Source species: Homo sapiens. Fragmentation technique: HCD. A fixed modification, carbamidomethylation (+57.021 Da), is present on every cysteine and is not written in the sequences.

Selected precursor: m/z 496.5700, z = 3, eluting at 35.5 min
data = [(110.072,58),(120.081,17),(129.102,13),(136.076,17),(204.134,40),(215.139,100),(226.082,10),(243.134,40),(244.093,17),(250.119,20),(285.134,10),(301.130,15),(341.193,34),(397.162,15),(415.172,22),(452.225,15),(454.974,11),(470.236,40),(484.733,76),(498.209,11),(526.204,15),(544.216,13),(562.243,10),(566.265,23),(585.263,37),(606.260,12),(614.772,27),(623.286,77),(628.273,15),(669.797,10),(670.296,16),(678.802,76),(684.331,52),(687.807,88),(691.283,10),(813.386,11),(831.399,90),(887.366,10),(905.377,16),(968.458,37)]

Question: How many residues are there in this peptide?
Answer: The peptide has 12 residues.

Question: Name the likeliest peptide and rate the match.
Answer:
  LENYHFVDEHGK 99%

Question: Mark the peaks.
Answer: 204.13 y_2; 341.19 y_3; 470.24 y_4; 585.26 y_5; 684.33 y_6; 831.40 y_7; 968.46 y_8; 484.73 y_8(2+); 566.27 y_9(2+); 623.29 y_10(2+); 687.81 y_11(2+); 243.13 b_2; 452.23 b_7(2+); 129.10 y_1-18; 813.39 y_7-18; 614.77 y_10-17(2+); 678.80 y_11-18(2+); 215.14 a_2; 226.08 int(EN-18); 244.09 int(EN); 285.13 int(HF); 301.13 int(YH); 415.17 int(NYH); 544.22 int(ENYH); 562.24 int(NYHF); 110.07 immonium H; 120.08 immonium F; 136.08 immonium Y

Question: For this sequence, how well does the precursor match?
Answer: +2.7 ppm, based on a calculated m/z of 496.5686.